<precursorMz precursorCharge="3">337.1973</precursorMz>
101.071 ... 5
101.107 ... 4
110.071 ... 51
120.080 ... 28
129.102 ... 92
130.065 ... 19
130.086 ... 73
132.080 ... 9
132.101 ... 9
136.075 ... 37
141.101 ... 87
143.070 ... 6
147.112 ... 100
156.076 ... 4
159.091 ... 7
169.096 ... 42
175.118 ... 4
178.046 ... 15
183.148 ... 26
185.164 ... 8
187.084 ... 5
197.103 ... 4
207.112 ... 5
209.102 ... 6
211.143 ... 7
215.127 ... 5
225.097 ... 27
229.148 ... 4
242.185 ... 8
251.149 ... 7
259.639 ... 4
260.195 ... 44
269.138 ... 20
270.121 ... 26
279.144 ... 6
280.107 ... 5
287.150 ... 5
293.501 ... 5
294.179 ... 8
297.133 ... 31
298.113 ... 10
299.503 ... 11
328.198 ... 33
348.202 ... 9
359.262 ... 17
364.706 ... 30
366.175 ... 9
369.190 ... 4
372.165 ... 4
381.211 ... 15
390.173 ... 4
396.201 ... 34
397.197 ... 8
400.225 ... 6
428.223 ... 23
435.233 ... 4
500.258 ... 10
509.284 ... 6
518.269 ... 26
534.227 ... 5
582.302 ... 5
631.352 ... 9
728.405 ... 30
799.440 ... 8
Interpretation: IPAPIHSFK [99%]
Modified residues: none
Monoisotopic mass: 1008.5757 Da
Precursor mass error: -5.5 ppm
Matched intensity: 48%
Measured neutral mass: 1008.570 Da
Residues the ladder does not order: none
Annotated peaks:
- y1 +K, 147.112
- y2 +F, 294.179
- y3 +S, 381.211
- y4 +H, 518.269
- y4²⁺, 259.639
- y5 +I, 631.352
- y6 +P, 728.405
- y6²⁺, 364.706
- y7 +A, 799.440
- y7²⁺, 400.225
- y8³⁺ +P, 299.503
- b2 +IP, 211.143
- y1-H2O, 129.102
- y1-NH3, 130.086
- y4-H2O, 500.258
- a2, 183.148
- int PIH, 348.202
- int HSF, 372.165
- int PIHS, 435.233
- int PIHSF, 582.302
- immonium K, 101.107
- immonium H, 110.071
- immonium F, 120.080

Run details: For digestion, trypsin was used. Mass spectrometer Q Exactive, fragmentation HCD.